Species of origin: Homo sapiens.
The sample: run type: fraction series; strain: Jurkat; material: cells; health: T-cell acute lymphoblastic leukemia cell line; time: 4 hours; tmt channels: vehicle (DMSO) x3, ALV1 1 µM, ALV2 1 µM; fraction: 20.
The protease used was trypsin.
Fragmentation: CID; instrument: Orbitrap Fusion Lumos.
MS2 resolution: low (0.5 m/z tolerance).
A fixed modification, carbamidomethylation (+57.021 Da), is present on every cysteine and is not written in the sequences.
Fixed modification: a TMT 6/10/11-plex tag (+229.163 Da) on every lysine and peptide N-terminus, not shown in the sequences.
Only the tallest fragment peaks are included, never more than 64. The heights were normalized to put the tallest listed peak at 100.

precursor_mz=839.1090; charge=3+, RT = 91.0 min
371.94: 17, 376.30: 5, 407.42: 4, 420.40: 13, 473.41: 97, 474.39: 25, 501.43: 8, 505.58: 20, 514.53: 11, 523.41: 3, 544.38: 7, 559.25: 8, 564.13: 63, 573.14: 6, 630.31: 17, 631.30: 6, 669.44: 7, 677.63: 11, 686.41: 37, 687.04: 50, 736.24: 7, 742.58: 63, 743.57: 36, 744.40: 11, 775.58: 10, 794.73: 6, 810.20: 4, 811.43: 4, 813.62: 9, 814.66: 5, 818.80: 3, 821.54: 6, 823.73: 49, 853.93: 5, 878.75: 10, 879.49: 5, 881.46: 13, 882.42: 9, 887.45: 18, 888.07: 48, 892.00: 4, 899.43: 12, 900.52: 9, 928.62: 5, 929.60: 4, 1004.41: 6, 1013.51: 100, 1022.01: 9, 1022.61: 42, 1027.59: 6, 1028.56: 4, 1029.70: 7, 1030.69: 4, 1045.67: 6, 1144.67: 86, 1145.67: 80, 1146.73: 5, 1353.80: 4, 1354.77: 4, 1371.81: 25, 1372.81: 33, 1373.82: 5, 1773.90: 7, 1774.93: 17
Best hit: SPSPASTSTVPNMTDAPTAPK - 0.99
Mods: only the fixed ones
Molecular formula: C102[13C]8H181N25[15N]2O37S
Calculated mass: 2514.3041 Da
Precursor mass error: +0.4 ppm
Share of listed intensity explained: 50%
Backbone bonds with an ion: 11 of 20
Species: Homo sapiens
Neutral mass: 2514.305 Da
Stretches of unproven order: S1-S3, P4-A5, S6-T9, P11-M13, P17-T18
Identified fragments: 376.30 is y1 +K; 473.41 is y2 +P; 544.38 is y3 +A; 742.58 is y5 +PT; 371.94 is y5++; 813.62 is y6 +A; 407.42 is y6++; 928.62 is y7 +D; 1029.70 is y8 +T; 1371.81 is y11 +PNM; 686.41 is y11++; 736.24 is y12++ +V; 501.43 is b3 +SPS; 669.44 is b5 +PA; 1045.67 is b9; 1144.67 is b10 +V; 573.14 is b10++; 794.73 is b14++; 1773.90 is b16 +DA; 887.45 is b16++; 1022.01 is b19++ +PTA; 1353.80 is y11-H2O; 1354.77 is y11-NH3; 677.63 is y11-H2O++; 1027.59 is b9-H2O; 564.13 is b10-H2O++; 878.75 is b16-H2O++; 474.39 is y2 M+1; 743.57 is y5 M+1; 814.66 is y6 M+1; 1028.56 is b9-H2O M+1; 1030.69 is y8 M+1